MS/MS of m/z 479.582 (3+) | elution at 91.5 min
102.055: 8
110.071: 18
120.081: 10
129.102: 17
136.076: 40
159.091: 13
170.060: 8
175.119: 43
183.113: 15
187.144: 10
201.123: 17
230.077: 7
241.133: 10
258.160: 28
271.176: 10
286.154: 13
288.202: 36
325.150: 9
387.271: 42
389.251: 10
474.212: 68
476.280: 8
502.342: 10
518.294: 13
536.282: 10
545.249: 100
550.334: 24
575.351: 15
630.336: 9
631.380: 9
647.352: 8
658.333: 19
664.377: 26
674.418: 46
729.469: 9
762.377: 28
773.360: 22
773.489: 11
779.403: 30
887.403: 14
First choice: RMADALDNYVIR
Estimated probability: 0.99
PTMs: none
Molecular formula: C61H101N19O19S
Calculated mass: 1435.7242 Da
Protein match: Propionyl-CoA carboxylase alpha chain, mitochondrial (PCCA, P05165)
Residues: 465-476
Organism: Homo sapiens
Fragment assignments: {"136.08": "immonium Y", "175.12": "y1", "230.08": "internal DN", "271.18": "y2-NH3", "288.20": "y2", "387.27": "y3", "474.21": "b4", "545.25": "b5", "550.33": "y4", "630.34": "a6", "647.35": "y5-NH3", "658.33": "b6", "664.38": "y5", "762.38": "y6-NH3", "773.36": "b7", "779.40": "y6", "887.40": "b8"}

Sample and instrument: The study covers Homo sapiens and Mus musculus. Protease used: trypsin. Instrument = Q Exactive.